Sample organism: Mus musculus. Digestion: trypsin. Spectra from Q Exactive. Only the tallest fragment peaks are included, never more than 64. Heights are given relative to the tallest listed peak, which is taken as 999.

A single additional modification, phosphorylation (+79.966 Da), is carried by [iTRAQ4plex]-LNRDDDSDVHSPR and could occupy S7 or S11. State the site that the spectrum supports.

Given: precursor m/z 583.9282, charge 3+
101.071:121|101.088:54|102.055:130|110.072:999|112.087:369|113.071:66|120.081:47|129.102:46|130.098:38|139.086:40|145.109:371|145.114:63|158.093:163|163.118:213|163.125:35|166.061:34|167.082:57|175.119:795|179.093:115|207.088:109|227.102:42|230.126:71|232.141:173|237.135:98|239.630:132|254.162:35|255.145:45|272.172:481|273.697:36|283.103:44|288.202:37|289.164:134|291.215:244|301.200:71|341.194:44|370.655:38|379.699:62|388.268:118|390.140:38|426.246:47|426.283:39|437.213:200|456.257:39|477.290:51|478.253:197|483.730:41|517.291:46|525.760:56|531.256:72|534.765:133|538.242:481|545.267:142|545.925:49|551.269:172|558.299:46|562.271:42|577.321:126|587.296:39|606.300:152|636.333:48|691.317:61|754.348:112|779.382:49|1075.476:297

The modification sits at S11, so the peptide is [iTRAQ4plex]-LNRDDDSDVHS[Phospho]PR. The fragment evidence, b8²⁺ at 538.242 and b8 at 1075.476, agrees with S11 but not with S7.

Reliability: 99%
Identified fragments: 175.119 = y1, 272.172 = y2, 379.699 = b5²⁺, 437.213 = b6²⁺, 1075.476 = b8, 538.242 = b8²⁺, 158.093 = y1-NH3, 254.162 = y2-H2O, 255.145 = y2-NH3, 341.194 = y3-H3PO4, 478.253 = y4-H3PO4, 239.630 = y4-H3PO4²⁺, 577.321 = y5-H3PO4, 289.164 = y5-H3PO4²⁺, 779.382 = y7-H3PO4, 551.269 = parent-H3PO4³⁺, 237.135 = internal VH, 110.072 = imm H, 112.087 = imm R-NH3, 145.109 = intact tag